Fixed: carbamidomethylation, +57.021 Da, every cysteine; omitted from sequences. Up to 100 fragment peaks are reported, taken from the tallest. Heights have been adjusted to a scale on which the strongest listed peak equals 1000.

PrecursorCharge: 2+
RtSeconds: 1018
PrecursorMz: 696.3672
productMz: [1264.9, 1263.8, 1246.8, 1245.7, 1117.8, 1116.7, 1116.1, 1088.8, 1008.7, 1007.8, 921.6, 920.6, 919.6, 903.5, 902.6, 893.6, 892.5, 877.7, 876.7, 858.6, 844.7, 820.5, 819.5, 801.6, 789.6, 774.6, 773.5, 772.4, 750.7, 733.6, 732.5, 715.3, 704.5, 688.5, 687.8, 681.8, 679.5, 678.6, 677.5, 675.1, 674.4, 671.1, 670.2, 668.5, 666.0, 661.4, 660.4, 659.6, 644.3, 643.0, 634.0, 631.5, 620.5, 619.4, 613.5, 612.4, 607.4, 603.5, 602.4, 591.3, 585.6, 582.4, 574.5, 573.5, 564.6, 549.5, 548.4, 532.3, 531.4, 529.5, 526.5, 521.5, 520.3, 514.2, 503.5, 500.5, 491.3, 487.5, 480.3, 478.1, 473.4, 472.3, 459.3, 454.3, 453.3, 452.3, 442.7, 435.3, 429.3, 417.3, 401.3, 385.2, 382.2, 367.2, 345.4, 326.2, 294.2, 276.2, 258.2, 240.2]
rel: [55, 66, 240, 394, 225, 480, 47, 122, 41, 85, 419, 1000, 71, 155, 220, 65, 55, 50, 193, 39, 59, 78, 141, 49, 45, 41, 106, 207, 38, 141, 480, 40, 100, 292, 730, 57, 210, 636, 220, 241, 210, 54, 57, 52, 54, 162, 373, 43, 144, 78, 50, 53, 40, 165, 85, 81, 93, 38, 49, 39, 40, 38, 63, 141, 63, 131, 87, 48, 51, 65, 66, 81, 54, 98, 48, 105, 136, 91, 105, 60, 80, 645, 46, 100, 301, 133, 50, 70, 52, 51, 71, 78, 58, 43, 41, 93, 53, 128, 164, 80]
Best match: NNRYAISTPVEK (near certain, 99%)
Molecular formula: C60H98N18O20 | Theoretical neutral mass: 1390.7205 Da | Intensity explained: 53% | Species: Bacillus subtilis | Measured neutral mass: 1390.720 Da | Specificity: one end was not made by the enzyme | Stretches of unproven order: P9-V10
Interpreted peaks:
ion	m/z
y2-H2O	258.2
y2	276.2
b3-H2O	367.2
b3	385.2
y4	472.3
y4 isotope	473.4
a4	520.3
b4-NH3	531.4
b4	548.4
y5	573.5
y5 isotope	574.5
y10²⁺	582.4
a5	591.3
b5-NH3	602.4
b5	619.4
b5 isotope	620.5
y6	660.4
y6 isotope	661.4
precursor-H2O²⁺	687.8
a6	704.5
b6	732.5
b6 isotope	733.6
y7	773.5
y7 isotope	774.6
b7-H2O	801.6
b7	819.5
b7 isotope	820.5
y8	844.7
a8	892.5
b8-H2O	902.6
b8	920.6
b8 isotope	921.6
b10	1116.7
b10 isotope	1117.8
b11	1245.7
b11 isotope	1246.8

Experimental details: Source organism: Bacillus subtilis subsp. subtilis str. 168. Recorded for this sample: strain: 168 trp+; material: cells (intracellular proteins); extract: Lys-C digest; method: LTQ Orbitrap Elite, CID. Fragmentation type: CID. Fragment masses are of low resolution, good to about 0.5 m/z.